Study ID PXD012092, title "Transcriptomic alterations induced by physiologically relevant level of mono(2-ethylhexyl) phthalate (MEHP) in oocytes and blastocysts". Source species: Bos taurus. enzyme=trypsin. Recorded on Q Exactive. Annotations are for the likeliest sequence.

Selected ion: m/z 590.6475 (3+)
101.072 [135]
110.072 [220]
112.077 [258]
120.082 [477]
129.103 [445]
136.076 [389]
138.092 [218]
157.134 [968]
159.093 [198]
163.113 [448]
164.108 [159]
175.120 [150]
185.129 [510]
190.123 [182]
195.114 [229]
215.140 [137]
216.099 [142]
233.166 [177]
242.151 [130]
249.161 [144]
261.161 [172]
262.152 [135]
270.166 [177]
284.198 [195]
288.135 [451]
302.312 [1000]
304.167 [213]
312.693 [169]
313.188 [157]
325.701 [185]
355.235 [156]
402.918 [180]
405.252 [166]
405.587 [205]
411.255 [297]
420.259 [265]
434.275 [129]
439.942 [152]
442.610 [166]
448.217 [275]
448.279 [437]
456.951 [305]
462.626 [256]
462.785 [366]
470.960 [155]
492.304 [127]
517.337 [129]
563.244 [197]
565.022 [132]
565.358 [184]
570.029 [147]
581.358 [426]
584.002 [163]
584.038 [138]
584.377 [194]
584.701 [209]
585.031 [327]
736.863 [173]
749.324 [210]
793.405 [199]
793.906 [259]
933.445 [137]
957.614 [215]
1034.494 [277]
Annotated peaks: {"y1": 175.120, "y2": 262.152, "y4": 448.217, "y5": 563.244, "y6": 749.324, "y8": 933.445, "y9": 1034.494, "y13 2+": 736.863, "y14 2+": 793.405, "b2": 185.129, "y4-NH3 2+": 216.099, "a2": 157.134, "immonium H": 110.072, "immonium W": 159.093, "y14 2+ iso1": 793.906}
Candidate sequences:
  ALLSTLHTALWDGESR [99%]
Elemental formula: C78H124N22O25
Error: +5.6 ppm
Share of listed intensity explained: 25%
Cleavages seen: 9 of 15
Species: Bos taurus
Order not fixed by the main ion series: A1-L2, S4-H7, A9-L10, G13-E14